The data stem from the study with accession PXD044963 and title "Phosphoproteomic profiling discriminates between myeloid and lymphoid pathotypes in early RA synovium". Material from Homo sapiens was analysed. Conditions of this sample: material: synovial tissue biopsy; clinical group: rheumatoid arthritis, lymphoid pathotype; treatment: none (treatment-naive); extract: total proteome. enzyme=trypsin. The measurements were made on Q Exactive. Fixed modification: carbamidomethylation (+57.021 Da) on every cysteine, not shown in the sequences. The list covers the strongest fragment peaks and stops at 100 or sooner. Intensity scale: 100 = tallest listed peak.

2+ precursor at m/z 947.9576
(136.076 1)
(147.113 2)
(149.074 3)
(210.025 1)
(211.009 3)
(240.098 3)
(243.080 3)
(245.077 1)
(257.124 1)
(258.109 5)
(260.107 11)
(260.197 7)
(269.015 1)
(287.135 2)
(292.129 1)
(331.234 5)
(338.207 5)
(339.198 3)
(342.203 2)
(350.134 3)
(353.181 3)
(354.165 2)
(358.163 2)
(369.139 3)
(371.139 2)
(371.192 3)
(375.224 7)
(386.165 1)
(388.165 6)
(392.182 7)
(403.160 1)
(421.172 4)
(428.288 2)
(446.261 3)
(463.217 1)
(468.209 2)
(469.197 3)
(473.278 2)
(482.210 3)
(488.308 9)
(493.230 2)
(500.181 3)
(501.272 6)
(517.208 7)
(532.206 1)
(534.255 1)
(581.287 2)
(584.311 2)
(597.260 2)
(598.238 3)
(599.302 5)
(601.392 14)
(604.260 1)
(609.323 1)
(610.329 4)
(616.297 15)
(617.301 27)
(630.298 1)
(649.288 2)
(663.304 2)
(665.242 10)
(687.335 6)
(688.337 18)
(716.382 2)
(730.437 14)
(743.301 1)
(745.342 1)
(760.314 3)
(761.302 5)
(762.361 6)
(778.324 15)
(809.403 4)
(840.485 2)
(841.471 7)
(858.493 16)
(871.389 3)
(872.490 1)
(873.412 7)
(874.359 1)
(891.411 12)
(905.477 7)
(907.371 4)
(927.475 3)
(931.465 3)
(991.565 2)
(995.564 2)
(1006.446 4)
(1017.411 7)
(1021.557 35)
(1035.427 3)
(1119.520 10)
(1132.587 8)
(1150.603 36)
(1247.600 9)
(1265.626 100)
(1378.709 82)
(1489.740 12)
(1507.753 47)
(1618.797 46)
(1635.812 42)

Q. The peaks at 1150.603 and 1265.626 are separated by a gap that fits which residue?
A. Observed 115.023, residue mass 115.027, matched to aspartate (D).

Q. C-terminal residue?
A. K, lysine.

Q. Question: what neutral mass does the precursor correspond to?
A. Neutral mass: 1893.901 Da; formula: (m/z − 1.00728) × 2.

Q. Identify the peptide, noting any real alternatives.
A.
- MQQQ(+0.98)LDEYQELLDIK	secure, 99%

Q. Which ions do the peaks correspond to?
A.
136.076  immonium Y
147.113  y1
243.080  b2-NH3
245.077  internal-DE
257.124  internal-QQ
258.109  internal-QQ(+0.98)
260.107  b2
260.197  y2
292.129  internal-YQ
342.203  internal-LLD
358.163  internal-Q(+0.98)LD
371.139  b3-NH3
371.192  internal-QQ(+0.98)L
375.224  y3
386.165  internal-QQQ(+0.98)
388.165  b3
403.160  internal-EYQ-H2O
421.172  internal-EYQ
488.308  y4
500.181  b4-NH3
517.208  b4
534.255  internal-YQEL
601.392  y5
630.298  b5
730.437  y6
809.403  y13-H2O 2+
840.485  y7-H2O
841.471  y7-NH3
858.493  y7
874.359  b7
1021.557  y8
1132.587  y9-H2O
1150.603  y9
1265.626  y10
1378.709  y11
1489.740  y12-H2O
1507.753  y12
1618.797  y13-NH3
1635.812  y13

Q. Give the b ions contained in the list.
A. b2, b3, b4, b5 and b7.